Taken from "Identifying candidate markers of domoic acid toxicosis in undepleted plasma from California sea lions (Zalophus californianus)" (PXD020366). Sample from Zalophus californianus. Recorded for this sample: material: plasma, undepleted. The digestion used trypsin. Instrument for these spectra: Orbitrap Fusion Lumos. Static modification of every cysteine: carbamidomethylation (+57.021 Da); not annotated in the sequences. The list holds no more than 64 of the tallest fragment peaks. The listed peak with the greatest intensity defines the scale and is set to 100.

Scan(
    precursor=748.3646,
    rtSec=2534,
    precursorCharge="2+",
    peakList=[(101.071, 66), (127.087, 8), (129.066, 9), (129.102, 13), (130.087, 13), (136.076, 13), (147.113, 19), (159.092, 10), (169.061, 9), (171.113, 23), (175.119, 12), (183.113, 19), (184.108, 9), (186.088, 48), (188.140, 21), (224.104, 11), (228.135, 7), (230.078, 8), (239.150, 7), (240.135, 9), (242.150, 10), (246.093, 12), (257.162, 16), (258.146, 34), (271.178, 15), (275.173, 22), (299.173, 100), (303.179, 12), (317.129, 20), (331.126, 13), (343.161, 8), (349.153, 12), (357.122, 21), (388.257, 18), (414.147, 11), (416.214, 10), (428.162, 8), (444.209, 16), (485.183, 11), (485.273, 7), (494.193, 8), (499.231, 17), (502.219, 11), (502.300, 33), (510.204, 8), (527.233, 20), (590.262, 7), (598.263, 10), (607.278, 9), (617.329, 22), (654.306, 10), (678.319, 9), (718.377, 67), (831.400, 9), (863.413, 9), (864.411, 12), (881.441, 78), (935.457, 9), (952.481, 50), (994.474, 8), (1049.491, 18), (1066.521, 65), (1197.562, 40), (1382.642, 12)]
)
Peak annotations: 299.173 b3; 881.441 y7; 718.377 y6; 101.071 Q immonium; 1066.521 y9; 952.481 y8; 186.088 internal GQ; 1197.562 y10; 258.146 y2-NH3; 502.300 y4; 171.113 b2; 617.329 y5; 275.173 y2; 527.233 b5-NH3; 317.129 internal GQM; 147.113 y1; 388.257 y3; 1049.491 y9-NH3; 257.162 y2-H2O; 444.209 internal TDNL; 271.178 a3; 130.087 y1-NH3; 136.076 Y immonium; 331.126 internal TDN; 129.102 y1-H2O; 864.411 y7-NH3; 349.153 internal NAY; 1382.642 y12; 246.093 internal MN; 598.263 b6-NH3; 654.306 y11-H2O++; 242.150 internal LQ; 935.457 y8-NH3; 343.161 internal DNL; 230.078 internal DN; 494.193 internal YTDN; 485.273 y4-NH3; 228.135 internal NL
Putative peptide: IGQMNAYTDNLQK, firm
Modified residues: none
Theoretical neutral mass: 1494.7137 Da
Mass error: +0.6 ppm
Share of listed intensity explained: 77%
From protein: Apolipoprotein A-IV (APOA4, A0A6J2C0Z8)
Species: Zalophus californianus
Neutral mass: 1494.715 Da